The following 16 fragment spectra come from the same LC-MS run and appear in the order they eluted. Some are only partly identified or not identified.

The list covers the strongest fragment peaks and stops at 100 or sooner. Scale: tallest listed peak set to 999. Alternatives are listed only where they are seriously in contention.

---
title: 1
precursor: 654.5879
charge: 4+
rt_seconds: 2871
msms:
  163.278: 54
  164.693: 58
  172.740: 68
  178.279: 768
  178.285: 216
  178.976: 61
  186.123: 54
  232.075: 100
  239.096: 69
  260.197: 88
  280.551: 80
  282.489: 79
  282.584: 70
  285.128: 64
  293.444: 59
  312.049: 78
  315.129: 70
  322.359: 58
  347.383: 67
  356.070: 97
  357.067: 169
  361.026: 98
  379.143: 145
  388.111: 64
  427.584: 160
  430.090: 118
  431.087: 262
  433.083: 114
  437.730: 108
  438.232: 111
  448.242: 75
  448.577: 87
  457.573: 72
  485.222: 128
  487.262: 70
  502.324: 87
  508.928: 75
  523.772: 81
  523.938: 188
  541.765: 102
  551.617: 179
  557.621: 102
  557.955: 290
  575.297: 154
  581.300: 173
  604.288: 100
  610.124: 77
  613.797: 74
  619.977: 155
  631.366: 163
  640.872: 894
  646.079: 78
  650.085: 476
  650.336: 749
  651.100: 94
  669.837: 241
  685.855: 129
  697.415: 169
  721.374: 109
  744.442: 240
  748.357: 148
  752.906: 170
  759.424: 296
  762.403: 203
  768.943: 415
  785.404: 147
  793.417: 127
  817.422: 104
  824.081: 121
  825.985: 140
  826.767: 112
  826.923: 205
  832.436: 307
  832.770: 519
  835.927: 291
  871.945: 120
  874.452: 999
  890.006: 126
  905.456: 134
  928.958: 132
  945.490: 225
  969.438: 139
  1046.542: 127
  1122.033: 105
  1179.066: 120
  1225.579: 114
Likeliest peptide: C[+71.0371]GFVGVFNKHPLAQTADQEELIK
Probability correct: 90%
From protein: Asparagine synthetase [glutamine-hydrolyzing] 1 (asnB, P54420)
Fragment matches: b(2) at 232.08; y(2) at 260.20; int ADQ at 315.13; b(3) at 379.14; y(7)(2+) at 437.73; y(7)(2+) M+1 at 438.23; b(12)(3+) at 457.57; y(4) at 502.32; y(9)(2+) at 523.77; b(14)(3+) at 523.94; b(15)(3+) at 557.62; b(16)(3+) at 581.30; y(5) at 631.37; parent-H2O(4+) at 650.09; parent-NH3(4+) at 650.34; b(12)(2+) at 685.86; b(13)(2+) at 721.37; b(20)(3+) at 748.36; y(6) at 759.42; b(14)(2+) at 785.40; b(15)-H2O(2+) at 826.92; b(15)(2+) at 835.93; y(7) at 874.45; b(17)(2+) at 928.96; y(8) at 945.49; y(9) at 1046.54; b(20)(2+) at 1122.03

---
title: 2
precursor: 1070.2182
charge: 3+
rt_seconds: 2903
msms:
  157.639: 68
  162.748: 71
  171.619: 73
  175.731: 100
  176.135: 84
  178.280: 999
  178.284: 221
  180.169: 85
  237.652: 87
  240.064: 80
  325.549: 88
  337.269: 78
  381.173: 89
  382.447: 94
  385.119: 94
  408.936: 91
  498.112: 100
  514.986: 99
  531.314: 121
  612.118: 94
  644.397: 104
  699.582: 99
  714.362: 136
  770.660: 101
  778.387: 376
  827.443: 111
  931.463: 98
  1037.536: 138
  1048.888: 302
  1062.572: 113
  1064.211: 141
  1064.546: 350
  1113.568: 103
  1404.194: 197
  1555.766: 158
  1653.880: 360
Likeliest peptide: RYALPNSEVM[Oxidation]IHQPLGGAQGQATEIEIAAK
Probability correct: 60%
Fragment matches: y(5) at 531.31; y(6) at 644.40; b(12)(2+) at 714.36; b(13)(2+) at 778.39; y(17)(2+) at 827.44; b(8) at 931.46; parent-CH4SO(3+) at 1048.89; parent-H2O(3+) at 1064.21; parent-NH3(3+) at 1064.55; y(11)-NH3 at 1113.57; b(26)(2+) at 1404.19; b(13) at 1555.77; y(17) at 1653.88

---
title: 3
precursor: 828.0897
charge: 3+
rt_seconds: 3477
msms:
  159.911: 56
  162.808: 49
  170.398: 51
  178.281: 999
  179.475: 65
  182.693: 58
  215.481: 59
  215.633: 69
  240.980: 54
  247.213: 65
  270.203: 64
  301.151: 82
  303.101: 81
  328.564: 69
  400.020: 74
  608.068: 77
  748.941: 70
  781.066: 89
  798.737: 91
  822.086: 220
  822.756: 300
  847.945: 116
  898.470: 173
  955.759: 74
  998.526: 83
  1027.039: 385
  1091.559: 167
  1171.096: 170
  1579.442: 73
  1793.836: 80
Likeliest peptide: AAGTEGSLTTYEVSGADKIELELK
Probability correct: 60%
Fragment matches: b(4) at 301.15; parent-H2O(3+) at 822.09; y(15)(2+) at 847.95; y(16)(2+) at 898.47; y(18)(2+) at 998.53; y(19)(2+) at 1027.04; y(20)(2+) at 1091.56

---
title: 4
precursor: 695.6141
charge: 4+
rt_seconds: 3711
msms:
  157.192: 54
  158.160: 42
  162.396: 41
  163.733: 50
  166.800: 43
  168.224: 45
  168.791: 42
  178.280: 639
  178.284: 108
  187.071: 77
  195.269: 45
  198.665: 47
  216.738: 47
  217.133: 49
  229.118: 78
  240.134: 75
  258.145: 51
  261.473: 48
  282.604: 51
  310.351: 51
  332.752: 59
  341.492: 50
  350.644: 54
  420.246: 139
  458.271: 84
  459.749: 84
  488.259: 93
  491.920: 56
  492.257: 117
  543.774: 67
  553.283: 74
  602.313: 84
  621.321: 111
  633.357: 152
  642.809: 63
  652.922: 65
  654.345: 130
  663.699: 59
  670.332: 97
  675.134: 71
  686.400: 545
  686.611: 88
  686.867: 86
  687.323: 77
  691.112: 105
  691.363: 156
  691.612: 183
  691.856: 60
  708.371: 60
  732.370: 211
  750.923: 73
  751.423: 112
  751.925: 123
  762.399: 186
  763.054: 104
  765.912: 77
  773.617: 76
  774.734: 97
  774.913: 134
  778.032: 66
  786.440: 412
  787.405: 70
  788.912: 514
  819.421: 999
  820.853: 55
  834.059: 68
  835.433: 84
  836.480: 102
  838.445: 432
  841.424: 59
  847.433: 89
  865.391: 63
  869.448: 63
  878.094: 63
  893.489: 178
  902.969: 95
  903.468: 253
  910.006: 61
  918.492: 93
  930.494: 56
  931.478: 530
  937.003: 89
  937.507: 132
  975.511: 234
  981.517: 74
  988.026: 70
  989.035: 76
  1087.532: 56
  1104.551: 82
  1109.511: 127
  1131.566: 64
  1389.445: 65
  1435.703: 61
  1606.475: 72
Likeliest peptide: IKTPYVFGHEFSGIVEGVGENVSSVK
Probability correct: 90%
Modified residues: none | Formula: C127H195N31O39 | Calculated monoisotopic mass: 2778.4228 Da | From protein: L-threonine 3-dehydrogenase (tdh, O31776)
Fragment matches: int EG at 187.07; int VE at 229.12; int SGI-H2O at 240.13; int SGI at 258.15; y(4) at 420.25; y(9)(2+) at 459.75; y(10)(2+) at 488.26; y(11)-H2O(2+) at 543.77; y(12)(2+) at 602.31; b(17)(3+) at 621.32; y(6) at 633.36; b(18)(3+) at 654.35; parent-H2O(4+) at 691.11; parent-NH3(4+) at 691.36; parent-NH3(4+) M+1 at 691.61; parent-NH3(4+) M+2 at 691.86; b(13)(2+) at 732.37; y(7) at 762.40; b(22)(3+) at 787.41; b(14)(2+) at 788.91; y(8) at 819.42; b(15)(2+) at 838.45; b(16)(2+) at 902.97; y(9) at 918.49; b(17)(2+) at 931.48; y(10) at 975.51; y(11)-NH3 at 1087.53; y(11) at 1104.55

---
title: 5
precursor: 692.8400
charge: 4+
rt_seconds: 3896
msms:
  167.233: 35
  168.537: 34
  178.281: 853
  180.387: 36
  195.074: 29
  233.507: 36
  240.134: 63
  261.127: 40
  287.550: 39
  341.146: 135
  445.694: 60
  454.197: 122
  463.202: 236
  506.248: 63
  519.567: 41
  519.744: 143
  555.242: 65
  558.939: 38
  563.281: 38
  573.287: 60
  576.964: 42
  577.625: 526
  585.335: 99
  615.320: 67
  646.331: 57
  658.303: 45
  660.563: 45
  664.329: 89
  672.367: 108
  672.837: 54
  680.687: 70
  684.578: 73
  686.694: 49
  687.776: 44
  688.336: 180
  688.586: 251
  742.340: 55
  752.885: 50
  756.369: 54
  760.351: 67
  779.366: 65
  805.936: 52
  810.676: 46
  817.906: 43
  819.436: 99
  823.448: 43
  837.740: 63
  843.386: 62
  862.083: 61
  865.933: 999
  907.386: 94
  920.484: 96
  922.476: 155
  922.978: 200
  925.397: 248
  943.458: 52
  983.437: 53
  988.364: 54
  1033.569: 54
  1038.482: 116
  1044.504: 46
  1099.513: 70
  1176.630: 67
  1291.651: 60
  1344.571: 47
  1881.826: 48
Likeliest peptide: YC[+71.0371]M[+15.9949]QLAQIQEMIGSVEEQLAQLR
Probability correct: 60%
Fragment matches: y(11)(2+) at 615.32; parent-H2O(4+) at 688.34; parent-NH3(4+) at 688.59; y(15)(2+) at 865.93; b(7)-H2O at 907.39; y(16)(2+) at 922.48; y(16)(2+) M+1 at 922.98; b(7) at 925.40; b(8) at 1038.48

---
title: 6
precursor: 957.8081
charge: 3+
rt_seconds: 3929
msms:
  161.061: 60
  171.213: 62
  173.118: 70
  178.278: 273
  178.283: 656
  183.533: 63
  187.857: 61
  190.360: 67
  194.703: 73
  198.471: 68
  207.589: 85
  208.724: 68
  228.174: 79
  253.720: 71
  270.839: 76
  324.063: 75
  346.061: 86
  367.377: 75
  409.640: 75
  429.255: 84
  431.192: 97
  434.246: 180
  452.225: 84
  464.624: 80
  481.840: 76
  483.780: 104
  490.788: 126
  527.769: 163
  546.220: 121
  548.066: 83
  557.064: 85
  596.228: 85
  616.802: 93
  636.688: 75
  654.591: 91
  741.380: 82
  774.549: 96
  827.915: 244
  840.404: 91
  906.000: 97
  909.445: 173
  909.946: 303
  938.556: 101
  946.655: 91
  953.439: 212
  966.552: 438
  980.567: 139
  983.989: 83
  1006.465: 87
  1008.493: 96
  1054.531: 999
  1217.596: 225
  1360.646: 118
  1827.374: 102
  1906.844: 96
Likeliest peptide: [Acetyl]-IYMDRPLSQAESDRLMSFVSAEKR
Probability correct: 60%
Fragment matches: y(9)(2+) at 527.77; y(14)(2+) at 827.92; b(15)(2+) at 909.45; b(15)(2+) M+1 at 909.95; y(9) at 1054.53; b(10) at 1217.60

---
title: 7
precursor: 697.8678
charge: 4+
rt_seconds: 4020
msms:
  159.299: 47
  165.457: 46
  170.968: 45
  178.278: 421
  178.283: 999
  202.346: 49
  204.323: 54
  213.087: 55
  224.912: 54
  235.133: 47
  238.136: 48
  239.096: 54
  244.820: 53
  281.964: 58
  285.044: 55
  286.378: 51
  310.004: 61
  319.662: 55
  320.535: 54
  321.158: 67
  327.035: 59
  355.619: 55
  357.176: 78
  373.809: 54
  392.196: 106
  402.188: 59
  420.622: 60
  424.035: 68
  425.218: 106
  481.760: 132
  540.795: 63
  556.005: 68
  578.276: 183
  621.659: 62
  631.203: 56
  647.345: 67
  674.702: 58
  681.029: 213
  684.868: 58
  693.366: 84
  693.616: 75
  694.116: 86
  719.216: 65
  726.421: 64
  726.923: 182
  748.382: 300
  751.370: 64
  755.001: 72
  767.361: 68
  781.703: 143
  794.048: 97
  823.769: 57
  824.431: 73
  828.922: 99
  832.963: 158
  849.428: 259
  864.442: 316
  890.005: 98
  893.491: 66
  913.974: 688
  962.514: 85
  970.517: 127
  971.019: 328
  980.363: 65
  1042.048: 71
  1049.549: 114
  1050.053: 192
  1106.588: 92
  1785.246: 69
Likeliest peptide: AADVKPPYLAVSHSYGAVITGLWAC[+71.0371]K
Probability correct: 90%
From protein: Uncharacterized protein YqjL (yqjL, P54549)
Fragment matches: y(2) at 321.16; b(4) at 357.18; y(3) at 392.20; y(7)(2+) at 425.22; y(8)(2+) at 481.76; y(4) at 578.28; b(19)(3+) at 647.35; b(20)(3+) at 681.03; parent-H2O(4+) at 693.37; parent-NH3(4+) at 693.62; y(6) at 748.38; b(8)-H2O at 824.43; b(16)(2+) at 828.92; y(7) at 849.43; b(17)(2+) at 864.44; b(18)(2+) at 913.97; y(8) at 962.51; b(19)(2+) at 970.52; b(21)(2+) at 1049.55; b(21)(2+) M+1 at 1050.05

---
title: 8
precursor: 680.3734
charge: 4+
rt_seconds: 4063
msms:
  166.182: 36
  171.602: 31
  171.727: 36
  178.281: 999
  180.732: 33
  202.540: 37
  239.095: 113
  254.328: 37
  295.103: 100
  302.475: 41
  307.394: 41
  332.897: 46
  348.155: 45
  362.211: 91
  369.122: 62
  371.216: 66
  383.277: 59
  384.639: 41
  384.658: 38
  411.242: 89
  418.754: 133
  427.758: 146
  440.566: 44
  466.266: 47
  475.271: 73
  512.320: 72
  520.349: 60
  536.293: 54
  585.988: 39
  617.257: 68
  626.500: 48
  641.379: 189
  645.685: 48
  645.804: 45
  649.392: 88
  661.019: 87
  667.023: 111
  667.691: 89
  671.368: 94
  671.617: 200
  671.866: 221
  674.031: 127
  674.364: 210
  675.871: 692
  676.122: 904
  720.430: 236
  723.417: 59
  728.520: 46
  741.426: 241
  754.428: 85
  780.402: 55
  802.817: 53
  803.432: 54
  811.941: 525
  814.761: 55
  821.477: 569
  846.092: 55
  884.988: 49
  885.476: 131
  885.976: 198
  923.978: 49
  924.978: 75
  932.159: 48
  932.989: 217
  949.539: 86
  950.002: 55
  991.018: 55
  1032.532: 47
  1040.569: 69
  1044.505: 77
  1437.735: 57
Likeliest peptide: RIIEQTIGEKLPEDFQTAEFLLK
Probability correct: 99%
Modified residues: none | Formula: C124H200N30O38 | Calculated monoisotopic mass: 2717.4640 Da | From protein: Acetyl-coenzyme A carboxylase carboxyl transferase subunit beta (accD, C0SP93)
Fragment matches: int AEF at 348.16; b(6)-H2O(2+) at 362.21; b(6)(2+) at 371.22; b(3) at 383.28; y(7)(2+) at 411.24; b(7)-H2O(2+) at 418.75; b(7)(2+) at 427.76; y(8)-H2O(2+) at 466.27; y(8)(2+) at 475.27; b(4) at 512.32; y(4) at 520.35; int PEDFQ at 617.26; b(11)(2+) at 641.38; y(5) at 649.39; b(17)(3+) at 667.02; parent-H2O(4+) at 675.87; parent-NH3(4+) at 676.12; y(6) at 720.43; b(6)-H2O at 723.42; b(6) at 741.43; b(13)(2+) at 754.43; b(14)-NH3(2+) at 803.43; b(14)(2+) at 811.94; y(7) at 821.48; b(15)(2+) at 885.48; b(15)(2+) M+1 at 885.98; y(16)-H2O(2+) at 923.98; y(16)(2+) at 932.99; y(8) at 949.54; b(17)-H2O(2+) at 991.02; b(9) at 1040.57; y(12) at 1437.74

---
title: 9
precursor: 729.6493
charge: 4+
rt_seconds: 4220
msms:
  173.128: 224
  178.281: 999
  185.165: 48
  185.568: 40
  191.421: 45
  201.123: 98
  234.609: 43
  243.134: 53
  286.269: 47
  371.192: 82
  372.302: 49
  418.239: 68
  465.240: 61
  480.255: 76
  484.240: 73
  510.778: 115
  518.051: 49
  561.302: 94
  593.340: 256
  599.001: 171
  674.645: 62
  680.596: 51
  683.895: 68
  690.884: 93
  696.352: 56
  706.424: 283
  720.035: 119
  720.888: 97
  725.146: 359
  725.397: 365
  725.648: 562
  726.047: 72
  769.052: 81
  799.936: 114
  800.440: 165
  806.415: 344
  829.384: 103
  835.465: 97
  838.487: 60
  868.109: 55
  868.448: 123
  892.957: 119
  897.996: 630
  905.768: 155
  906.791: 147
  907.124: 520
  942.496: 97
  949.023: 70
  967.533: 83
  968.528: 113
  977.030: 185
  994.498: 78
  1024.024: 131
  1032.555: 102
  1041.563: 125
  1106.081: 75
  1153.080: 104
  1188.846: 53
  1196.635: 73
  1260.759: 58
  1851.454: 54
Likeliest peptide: HGTIALIEQGTPVFALATQEHVNLSIR
Probability correct: 90%
Modified residues: none | Formula: C130H211N37O39 | Calculated monoisotopic mass: 2914.5665 Da | From protein: Glutamine--fructose-6-phosphate aminotransferase [isomerizing] (glmS, P0CI73)
Fragment matches: int IEQ at 371.19; b(8)(2+) at 418.24; b(5) at 480.26; b(10)(2+) at 510.78; b(11)(2+) at 561.30; b(6) at 593.34; y(16)(3+) at 599.00; y(12)(2+) at 690.88; b(7) at 706.42; parent-H2O(4+) at 725.15; parent-NH3(4+) at 725.40; parent-NH3(4+) M+1 at 725.65; y(14)(2+) at 799.94; y(14)(2+) M+1 at 800.44; b(8) at 835.47; y(7) at 838.49; y(16)(2+) at 898.00; y(8) at 967.53; y(18)(2+) at 977.03; y(19)-NH3(2+) at 1032.56; y(10) at 1196.64

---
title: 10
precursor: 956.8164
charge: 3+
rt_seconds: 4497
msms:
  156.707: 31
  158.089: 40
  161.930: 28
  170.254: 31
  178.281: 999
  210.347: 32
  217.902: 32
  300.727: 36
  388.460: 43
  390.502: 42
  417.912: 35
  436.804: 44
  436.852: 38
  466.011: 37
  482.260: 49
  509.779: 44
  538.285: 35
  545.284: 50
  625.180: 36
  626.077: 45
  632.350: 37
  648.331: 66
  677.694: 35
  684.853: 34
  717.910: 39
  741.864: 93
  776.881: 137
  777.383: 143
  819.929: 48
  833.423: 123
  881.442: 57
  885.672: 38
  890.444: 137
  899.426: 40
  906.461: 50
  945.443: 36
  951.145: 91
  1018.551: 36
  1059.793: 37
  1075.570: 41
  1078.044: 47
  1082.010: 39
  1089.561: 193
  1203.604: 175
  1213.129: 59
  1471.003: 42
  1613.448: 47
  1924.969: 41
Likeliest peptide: EVHHFAALIGYGADAINPYLAYATYK
Probability correct: 90%
Modified residues: none | Formula: C136H194N32O37 | Calculated monoisotopic mass: 2867.4283 Da | From protein: Glutamate synthase [NADPH] large chain (gltA, P39812)
Fragment matches: y(4) at 482.26; b(9)(2+) at 509.78; b(10)(2+) at 538.29; y(9)(2+) at 545.28; b(12)(2+) at 648.33; b(15)(2+) at 776.88; b(15)(2+) M+1 at 777.38; b(16)(2+) at 833.42; b(17)-H2O(2+) at 881.44; b(17)(2+) at 890.44; parent-NH3(3+) at 951.15; b(9) at 1018.55; b(10) at 1075.57; y(9) at 1089.56; y(10) at 1203.60

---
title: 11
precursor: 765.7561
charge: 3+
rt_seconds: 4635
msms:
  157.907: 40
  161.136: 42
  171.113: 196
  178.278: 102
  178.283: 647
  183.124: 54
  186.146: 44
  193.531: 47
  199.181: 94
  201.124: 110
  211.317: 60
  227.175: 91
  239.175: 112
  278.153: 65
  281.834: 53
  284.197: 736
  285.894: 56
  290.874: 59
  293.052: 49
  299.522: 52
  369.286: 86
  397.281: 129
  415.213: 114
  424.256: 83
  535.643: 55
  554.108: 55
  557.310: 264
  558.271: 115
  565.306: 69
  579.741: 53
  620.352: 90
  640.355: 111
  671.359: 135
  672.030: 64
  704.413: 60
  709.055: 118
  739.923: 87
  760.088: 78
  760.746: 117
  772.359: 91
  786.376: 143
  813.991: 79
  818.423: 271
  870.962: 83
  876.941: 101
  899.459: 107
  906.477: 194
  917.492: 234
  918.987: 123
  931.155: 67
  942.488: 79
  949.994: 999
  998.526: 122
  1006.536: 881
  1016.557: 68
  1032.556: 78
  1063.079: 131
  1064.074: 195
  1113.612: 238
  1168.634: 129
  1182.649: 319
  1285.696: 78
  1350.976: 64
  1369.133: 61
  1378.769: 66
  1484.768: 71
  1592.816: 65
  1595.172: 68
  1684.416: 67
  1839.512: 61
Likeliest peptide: AVLLSNGGEKNPDVILDTIAQK
Probability correct: 60%
Fragment matches: b(2) at 171.11; b(3) at 284.20; a(4) at 369.29; b(4) at 397.28; y(19)(3+) at 671.36; y(20)(3+) at 709.06; parent-NH3(3+) at 760.09; y(17)(2+) at 906.48; b(18)(2+) at 918.99; y(18)(2+) at 949.99; y(19)(2+) at 1006.54; y(20)(2+) at 1063.08

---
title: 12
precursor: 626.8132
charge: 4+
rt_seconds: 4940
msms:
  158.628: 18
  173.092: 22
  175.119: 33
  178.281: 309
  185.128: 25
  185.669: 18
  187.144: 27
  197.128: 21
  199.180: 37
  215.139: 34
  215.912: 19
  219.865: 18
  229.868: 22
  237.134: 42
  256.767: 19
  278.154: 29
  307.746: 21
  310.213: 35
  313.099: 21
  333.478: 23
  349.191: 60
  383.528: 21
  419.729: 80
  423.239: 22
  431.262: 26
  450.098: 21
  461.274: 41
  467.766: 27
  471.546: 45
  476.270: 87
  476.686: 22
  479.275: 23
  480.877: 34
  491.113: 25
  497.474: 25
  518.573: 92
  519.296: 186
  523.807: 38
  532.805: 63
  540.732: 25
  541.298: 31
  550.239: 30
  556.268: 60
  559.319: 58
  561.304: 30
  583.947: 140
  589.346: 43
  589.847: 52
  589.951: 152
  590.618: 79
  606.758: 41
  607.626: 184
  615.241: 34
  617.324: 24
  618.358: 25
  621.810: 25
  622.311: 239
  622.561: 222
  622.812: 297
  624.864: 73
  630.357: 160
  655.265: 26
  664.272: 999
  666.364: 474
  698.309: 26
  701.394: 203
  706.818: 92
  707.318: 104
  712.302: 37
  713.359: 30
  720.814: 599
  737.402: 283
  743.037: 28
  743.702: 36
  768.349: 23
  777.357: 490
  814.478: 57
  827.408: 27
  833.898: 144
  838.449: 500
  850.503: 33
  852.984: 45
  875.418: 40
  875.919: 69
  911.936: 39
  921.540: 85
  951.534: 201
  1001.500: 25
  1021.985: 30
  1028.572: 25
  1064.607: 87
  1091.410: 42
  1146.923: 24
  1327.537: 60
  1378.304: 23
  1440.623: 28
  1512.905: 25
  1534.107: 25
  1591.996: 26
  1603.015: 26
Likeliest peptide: VHEAYHTEMNDILLTAFGLAMK
Probability correct: 99%
Modified residues: none | Formula: C112H174N28O33S2 | Calculated monoisotopic mass: 2503.2240 Da | From protein: Surfactin synthase subunit 1 (srfAA, P27206)
Fragment matches: int TA at 173.09; int LA at 185.13; int LT-CO at 187.14; int LT-H2O at 197.13; int LT at 215.14; b(2) at 237.13; y(2) at 278.15; y(3) at 349.19; y(8)(2+) at 419.73; y(9)(2+) at 476.27; b(12)(3+) at 480.88; b(13)(3+) at 518.57; y(5) at 519.30; y(10)-H2O(2+) at 523.81; b(9)-H2O(2+) at 540.73; b(14)(3+) at 556.27; b(15)(3+) at 589.95; b(10)(2+) at 606.76; parent-H2O(4+) at 622.31; parent-NH3(4+) at 622.56; parent-NH3(4+) M+1 at 622.81; b(11)-H2O(2+) at 655.27; b(11)(2+) at 664.27; y(6) at 666.36; b(12)-NH3(2+) at 712.30; b(12)(2+) at 720.81; y(7) at 737.40; b(20)(3+) at 743.04; b(13)-H2O(2+) at 768.35; b(13)(2+) at 777.36; b(14)(2+) at 833.90; y(8) at 838.45; b(15)-H2O(2+) at 875.42; b(15)-H2O(2+) M+1 at 875.92; y(9) at 951.53; b(18)(2+) at 1021.99; b(11) at 1327.54; b(12) at 1440.62

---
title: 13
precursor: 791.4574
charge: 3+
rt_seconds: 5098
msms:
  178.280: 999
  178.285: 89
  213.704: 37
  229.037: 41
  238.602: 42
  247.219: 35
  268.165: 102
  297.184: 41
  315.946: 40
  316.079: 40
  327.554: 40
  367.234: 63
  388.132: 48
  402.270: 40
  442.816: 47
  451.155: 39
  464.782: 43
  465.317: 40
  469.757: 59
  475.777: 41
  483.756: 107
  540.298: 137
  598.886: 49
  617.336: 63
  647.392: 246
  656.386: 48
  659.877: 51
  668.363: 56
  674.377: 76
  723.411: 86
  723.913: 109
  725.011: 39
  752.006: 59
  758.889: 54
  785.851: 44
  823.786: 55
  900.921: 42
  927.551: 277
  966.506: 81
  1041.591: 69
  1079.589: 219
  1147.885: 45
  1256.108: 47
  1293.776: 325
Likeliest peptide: HKPDFIEVLPGIVPSLIQEIK
Probability correct: 60%
Fragment matches: int LPG at 268.17; int VLPG at 367.23; b(8)(2+) at 483.76; b(9)(2+) at 540.30; b(11)(2+) at 617.34; y(12)(2+) at 647.39; int PSLIQE at 668.36; b(13)(2+) at 723.41; b(13)(2+) M+1 at 723.91; y(8) at 927.55; b(8) at 966.51; b(9) at 1079.59; y(12) at 1293.78

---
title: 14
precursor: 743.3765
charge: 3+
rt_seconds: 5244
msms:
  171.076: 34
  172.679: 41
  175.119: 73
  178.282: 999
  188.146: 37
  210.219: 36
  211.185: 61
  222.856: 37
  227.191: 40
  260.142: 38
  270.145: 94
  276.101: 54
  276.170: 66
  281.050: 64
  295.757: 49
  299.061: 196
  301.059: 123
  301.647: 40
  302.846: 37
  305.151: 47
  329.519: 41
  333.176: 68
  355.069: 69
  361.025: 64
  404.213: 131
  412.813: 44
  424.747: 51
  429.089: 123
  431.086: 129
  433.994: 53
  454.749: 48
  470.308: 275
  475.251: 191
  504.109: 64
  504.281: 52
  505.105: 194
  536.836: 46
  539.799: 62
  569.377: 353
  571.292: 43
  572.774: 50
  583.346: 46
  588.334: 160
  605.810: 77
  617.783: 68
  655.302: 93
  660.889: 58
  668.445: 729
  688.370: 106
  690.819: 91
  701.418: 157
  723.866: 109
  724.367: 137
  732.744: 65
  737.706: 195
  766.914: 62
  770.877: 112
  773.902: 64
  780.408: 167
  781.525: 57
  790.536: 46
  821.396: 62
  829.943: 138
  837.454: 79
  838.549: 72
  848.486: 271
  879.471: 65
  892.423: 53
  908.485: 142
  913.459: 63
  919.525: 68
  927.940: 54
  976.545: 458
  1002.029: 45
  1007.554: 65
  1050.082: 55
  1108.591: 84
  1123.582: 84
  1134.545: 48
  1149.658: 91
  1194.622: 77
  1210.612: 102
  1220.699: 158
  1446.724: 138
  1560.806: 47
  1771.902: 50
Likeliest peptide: VSTIC[+71.0371]IGMAASM[+15.9949]GAFLLAAGEK
Probability correct: 75%
Close rivals: VSTIC[+71.0371]IGM[+15.9949]AASMGAFLLAAGEK 15%
From protein: ATP-dependent Clp protease proteolytic subunit (clpP, P80244)
Fragment matches under the best match: b(3)-H2O at 270.15; int M[+15.9949]GA at 276.10; y(3) at 333.18; y(4) at 404.21; y(8)(2+) at 424.75; y(5) at 475.25; y(6) at 588.33; y(12)(2+) at 605.81; b(6) at 688.37; y(7) at 701.42; parent-NH3(3+) at 737.71; y(16)(2+) at 770.88; y(8) at 848.49; y(9) at 919.53; y(10) at 976.55; y(11) at 1123.58; y(12) at 1210.61

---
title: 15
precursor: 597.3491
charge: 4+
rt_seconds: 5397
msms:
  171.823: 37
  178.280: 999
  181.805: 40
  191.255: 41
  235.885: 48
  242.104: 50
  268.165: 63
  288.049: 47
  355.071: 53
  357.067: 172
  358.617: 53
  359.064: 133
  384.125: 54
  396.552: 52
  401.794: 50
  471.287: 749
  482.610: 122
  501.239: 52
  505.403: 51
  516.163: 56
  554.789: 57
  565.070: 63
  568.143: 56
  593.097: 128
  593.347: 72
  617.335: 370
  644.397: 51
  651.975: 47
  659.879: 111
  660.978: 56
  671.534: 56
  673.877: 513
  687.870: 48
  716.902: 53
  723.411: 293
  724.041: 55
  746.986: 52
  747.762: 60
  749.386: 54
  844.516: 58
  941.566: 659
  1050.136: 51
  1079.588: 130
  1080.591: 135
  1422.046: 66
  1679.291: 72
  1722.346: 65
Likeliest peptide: HKPDFIEVLPGIVPTLIQEIK
Probability correct: 90%
Modified residues: none | Formula: C113H184N26O30 | Calculated monoisotopic mass: 2385.3672 Da
Fragment matches: int LPG at 268.17; y(8)(2+) at 471.29; b(13)(3+) at 482.61; parent-NH3(4+) at 593.10; parent-NH3(4+) M+1 at 593.35; b(11)(2+) at 617.34; b(12)(2+) at 673.88; b(13)(2+) at 723.41; y(7) at 844.52; y(8) at 941.57; b(9) at 1079.59; b(9) M+1 at 1080.59

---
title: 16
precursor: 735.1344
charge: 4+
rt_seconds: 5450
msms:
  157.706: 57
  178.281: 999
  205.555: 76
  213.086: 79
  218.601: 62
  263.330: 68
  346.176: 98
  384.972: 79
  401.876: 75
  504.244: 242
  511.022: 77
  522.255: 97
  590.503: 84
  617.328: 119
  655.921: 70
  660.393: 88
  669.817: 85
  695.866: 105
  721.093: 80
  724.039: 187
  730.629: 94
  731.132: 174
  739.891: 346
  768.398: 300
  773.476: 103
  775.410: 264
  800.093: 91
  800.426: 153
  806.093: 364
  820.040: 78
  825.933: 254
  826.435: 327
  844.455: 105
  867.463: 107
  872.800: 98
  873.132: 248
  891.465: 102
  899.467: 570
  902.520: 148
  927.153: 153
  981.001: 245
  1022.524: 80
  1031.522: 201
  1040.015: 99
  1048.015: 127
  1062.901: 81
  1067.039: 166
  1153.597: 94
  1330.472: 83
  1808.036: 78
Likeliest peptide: ASYSLLGLATYFTAGEQEVRAWTFKK
Probability correct: 90%
Modified residues: none | Formula: C137H205N33O39 | Calculated monoisotopic mass: 2936.5072 Da | From protein: Ribosome-binding ATPase YchF (ychF, P37518)
Fragment matches: b(5)-H2O at 504.24; b(5) at 522.26; b(6)-H2O at 617.33; parent-H2O(4+) at 730.63; y(12)(2+) at 739.89; y(20)(3+) at 768.40; y(13)(2+) at 775.41; y(21)(3+) at 806.09; y(14)(2+) at 825.93; y(14)(2+) M+1 at 826.44; y(23)(3+) at 872.80; y(23)(3+) M+1 at 873.13; y(15)(2+) at 899.47; y(24)(3+) at 927.15; y(16)(2+) at 981.00; y(17)-H2O(2+) at 1022.52; y(17)(2+) at 1031.52; y(18)(2+) at 1067.04

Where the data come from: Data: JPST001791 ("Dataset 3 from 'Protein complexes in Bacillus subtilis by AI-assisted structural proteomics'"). Source organism: Bacillus subtilis subsp. subtilis str. 168. In-cell crosslinking mass spectrometry with the cleavable crosslinker DSSO was used to map protein-protein interactions in Bacillus subtilis. For this dataset the soluble proteome of crosslinked cells was separated by protein size exclusion chromatography into pools, each digested, with crosslinked peptides enriched and fractionated by cation exchange and peptide size exclusion chromatography before LC-MS; results were used to validate AlphaFold-Multimer models. Conditions of this sample: strain: 168; material: cells, soluble proteome; treatment: in-cell crosslinking with DSSO; extract: crosslinked peptides enriched by cation exchange and size exclusion chromatography. Proteins were proteolysed with trypsin. Acquired on Orbitrap Fusion Lumos.